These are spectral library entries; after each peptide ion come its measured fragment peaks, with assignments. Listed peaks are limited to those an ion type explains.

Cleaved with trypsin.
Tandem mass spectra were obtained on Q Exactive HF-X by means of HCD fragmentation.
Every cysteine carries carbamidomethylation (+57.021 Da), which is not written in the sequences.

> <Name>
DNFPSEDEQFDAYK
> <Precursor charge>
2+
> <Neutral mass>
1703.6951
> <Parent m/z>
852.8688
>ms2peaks
* 120.083,21 F immonium
* 129.104,6 y1-H2O
* 130.089,4 y1-NH3
* 136.078,5 Y immonium
* 147.115,9 y1
* 157.100,3 internal PS-CO
* 185.095,5 internal PS
* 202.085,8 a2
* 212.070,9 b2-H2O
* 213.054,8 b2-NH3
* 217.137,2 internal FP-CO
* 230.081,100 b2
* 245.133,3 internal FP
* 310.181,7 y2
* 334.144,2 internal FDA
* 349.155,4 a3
* 359.138,1 b3-H2O
* 360.121,3 b3-NH3
* 377.149,8 b3
* 381.219,7 y3
* 405.184,4 internal EQF
* 429.167,6 internal PSED
* 457.178,2 b4-NH3
* 496.245,6 y4
* 558.212,3 internal PSEDE
* 643.319,6 y5
* 655.792,3 y11-H2O²⁺
* 656.289,3 y11-H2O²⁺ 13C
* 664.796,35 y11²⁺
* 686.273,3 internal PSEDEQ
* 738.330,10 y12²⁺
* 754.350,2 y6-NH3
* 771.381,4 y6
* 882.412,2 y7-H2O
* 900.425,6 y7
* 1015.452,10 y8
* 1126.490,2 y9-H2O
* 1144.499,7 y9
* 1213.525,1 y10-H2O
* 1214.501,1 y10-NH3
* 1231.529,14 y10
* 1328.584,40 y11
Reliability: 0.99